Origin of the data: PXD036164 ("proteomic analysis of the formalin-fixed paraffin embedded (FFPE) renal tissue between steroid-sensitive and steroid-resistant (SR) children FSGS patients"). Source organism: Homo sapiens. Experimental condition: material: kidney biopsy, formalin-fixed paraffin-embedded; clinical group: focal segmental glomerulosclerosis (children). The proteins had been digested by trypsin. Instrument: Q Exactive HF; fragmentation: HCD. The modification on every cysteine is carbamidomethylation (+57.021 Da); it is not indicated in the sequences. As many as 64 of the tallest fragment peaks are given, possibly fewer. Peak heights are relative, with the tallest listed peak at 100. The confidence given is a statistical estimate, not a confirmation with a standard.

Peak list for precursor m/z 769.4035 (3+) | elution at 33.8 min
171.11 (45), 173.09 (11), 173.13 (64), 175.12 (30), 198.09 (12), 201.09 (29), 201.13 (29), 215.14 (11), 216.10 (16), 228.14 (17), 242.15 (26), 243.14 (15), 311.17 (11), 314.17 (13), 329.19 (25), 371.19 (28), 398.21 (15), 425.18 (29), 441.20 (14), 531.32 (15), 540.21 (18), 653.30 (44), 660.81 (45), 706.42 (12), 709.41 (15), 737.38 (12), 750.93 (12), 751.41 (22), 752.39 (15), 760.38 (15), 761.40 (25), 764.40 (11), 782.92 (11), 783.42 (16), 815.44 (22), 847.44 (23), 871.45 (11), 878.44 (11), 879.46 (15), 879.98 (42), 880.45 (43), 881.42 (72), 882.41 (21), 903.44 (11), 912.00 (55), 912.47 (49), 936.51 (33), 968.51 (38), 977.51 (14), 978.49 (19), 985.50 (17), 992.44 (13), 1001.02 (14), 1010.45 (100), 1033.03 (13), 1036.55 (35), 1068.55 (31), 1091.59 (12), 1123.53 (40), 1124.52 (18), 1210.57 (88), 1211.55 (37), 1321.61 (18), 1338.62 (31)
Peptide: AVAEIEEM[Oxidation]CNILK[Dimethyl]TEGVTVR - 35% / another sequence or form - 65%
Precursor neutral mass: 2305.189 Da
Assigned peaks: 171.11 -> b2, 175.12 -> y1, 242.15 -> b3, 371.19 -> b4, 531.32 -> y5, 709.41 -> y12^2, 761.40 -> y7, 782.92 -> y13^2, 783.42 -> y13^2 13C, 815.44 -> y14-CH4SO^2, 847.44 -> y14^2, 903.44 -> y15-NH3^2, 936.51 -> y16-CH4SO^2, 968.51 -> y16^2, 1001.02 -> y17-CH4SO^2, 1033.03 -> y17^2, 1036.55 -> y18-CH4SO^2, 1068.55 -> y18^2